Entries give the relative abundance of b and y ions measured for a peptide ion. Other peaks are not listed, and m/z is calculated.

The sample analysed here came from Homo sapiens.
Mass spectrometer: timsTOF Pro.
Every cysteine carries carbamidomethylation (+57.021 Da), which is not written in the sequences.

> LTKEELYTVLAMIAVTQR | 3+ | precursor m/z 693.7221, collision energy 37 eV
303.178	30	y(2)
404.225	33	y(3)
503.294	43	y(4)
574.331	43	y(5)
595.837	37	b(10)(2+)
601.319	14	b(5)
687.415	58	y(6)
714.403	19	b(6)
818.455	100	y(7)
877.467	14	b(7)
889.492	30	y(8)
978.514	15	b(8)
1002.576	16	y(9)
1077.583	12	b(9)
1261.704	11	b(11)

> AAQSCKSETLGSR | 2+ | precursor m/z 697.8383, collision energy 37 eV
271.140	59	b(3)
733.330	56	b(7)
749.379	37	y(7)
1124.536	100	y(10)
1252.595	38	y(11)

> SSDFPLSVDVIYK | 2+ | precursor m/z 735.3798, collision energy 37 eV
290.098	77	b(3)
423.260	78	y(3)
437.167	100	b(4)
534.219	92	b(5)
736.424	61	y(6)
823.456	55	y(7)
936.540	47	y(8)
1033.593	71	y(9)

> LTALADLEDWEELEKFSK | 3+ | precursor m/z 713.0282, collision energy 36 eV
215.139	61	b(2)
381.213	65	y(3)
440.742	13	y(7)(2+)
470.297	48	b(5)
505.264	97	y(8)(2+)
509.308	71	y(4)
638.351	39	y(5)
655.817	80	y(10)(2+)
720.338	62	y(11)(2+)
751.435	43	y(6)
776.880	100	y(12)(2+)
834.394	53	y(13)(2+)
869.912	78	y(14)(2+)
880.477	42	y(7)
926.454	46	y(15)(2+)
961.973	45	y(16)(2+)
1009.520	41	y(8)
1195.599	45	y(9)
1310.626	17	y(10)
1667.780	31	y(13)

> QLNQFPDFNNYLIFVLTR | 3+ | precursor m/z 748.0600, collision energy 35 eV
389.251	29	y(3)
488.319	39	y(4)
631.320	39	b(5)
635.388	30	y(5)
748.472	100	y(6)
843.400	25	b(7)
861.556	46	y(7)
879.964	40	y(14)(2+)
990.468	51	b(8)
1024.619	48	y(8)
1218.554	22	b(10)

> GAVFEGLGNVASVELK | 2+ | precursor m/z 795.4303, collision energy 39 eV
228.134	79	b(3)
389.239	56	y(3)
488.308	53	y(4)
504.245	77	b(5)
561.267	8	b(6)
575.340	68	y(5)
646.377	100	y(6)
674.351	76	b(7)
745.445	45	y(7)
859.488	38	y(8)
916.510	62	y(9)
944.484	8	b(10)
1029.594	39	y(10)
1086.615	89	y(11)
1215.658	38	y(12)

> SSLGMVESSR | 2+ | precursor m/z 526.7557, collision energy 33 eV
345.177	76	b(4)
575.286	37	b(6)
577.294	27	y(5)
708.334	34	y(6)
765.356	100	y(7)
878.440	17	y(8)

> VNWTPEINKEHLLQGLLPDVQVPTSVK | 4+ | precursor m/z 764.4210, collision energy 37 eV
429.258	73	y(8)(2+)
501.246	63	b(4)
531.314	95	y(5)
535.298	48	y(10)(2+)
630.382	67	y(6)
674.836	59	b(11)(2+)
758.441	93	y(7)
851.949	66	b(14)(2+)
857.509	29	y(8)
880.460	44	b(15)(2+)
937.002	100	b(16)(2+)
972.536	29	y(9)
993.544	62	b(17)(2+)
1069.589	23	y(10)
1099.584	40	b(19)(2+)
1149.118	18	b(20)(2+)

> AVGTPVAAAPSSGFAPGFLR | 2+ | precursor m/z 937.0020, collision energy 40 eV
329.182	100	b(4)
525.303	39	b(6)
589.346	84	y(5)
596.340	58	b(7)
660.383	60	y(6)
667.377	70	b(8)
738.414	57	b(9)
864.473	66	y(8)
1038.537	77	y(10)
1135.589	89	y(11)
1206.627	85	y(12)
1213.621	66	b(14)
1277.664	28	y(13)
1284.658	62	b(15)
1348.701	22	y(14)
1447.769	23	y(15)
1544.822	25	y(16)

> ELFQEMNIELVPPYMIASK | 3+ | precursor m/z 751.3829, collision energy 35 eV
243.134	31	b(2)
305.182	33	y(3)
453.741	40	y(8)(2+)
549.307	23	y(5)
647.304	22	b(5)
778.344	25	b(6)
809.423	22	y(7)
892.387	31	b(7)
906.475	100	y(8)
1005.471	11	b(8)
1118.628	14	y(10)
1134.514	6	b(9)
1247.598	13	b(10)
1247.670	25	y(11)

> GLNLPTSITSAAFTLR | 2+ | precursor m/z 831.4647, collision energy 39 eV
285.156	100	b(3)
288.203	28	y(2)
389.251	59	y(3)
398.240	36	b(4)
536.319	30	y(4)
596.340	48	b(6)
607.356	36	y(5)
678.393	46	y(6)
683.372	35	b(7)
765.425	36	y(7)
796.456	12	b(8)
866.473	22	y(8)
979.557	31	y(9)
1066.589	31	y(10)
1167.637	24	y(11)
1264.690	49	y(12)
1377.774	24	y(13)

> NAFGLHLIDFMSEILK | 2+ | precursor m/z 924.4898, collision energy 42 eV
333.156	51	b(3)
373.281	100	y(3)
640.320	48	b(6)
753.404	7	b(7)
866.488	74	b(8)
867.464	44	y(7)
981.515	43	b(9)
982.491	40	y(8)
1095.575	40	y(9)
1128.584	45	b(10)
1208.660	17	y(10)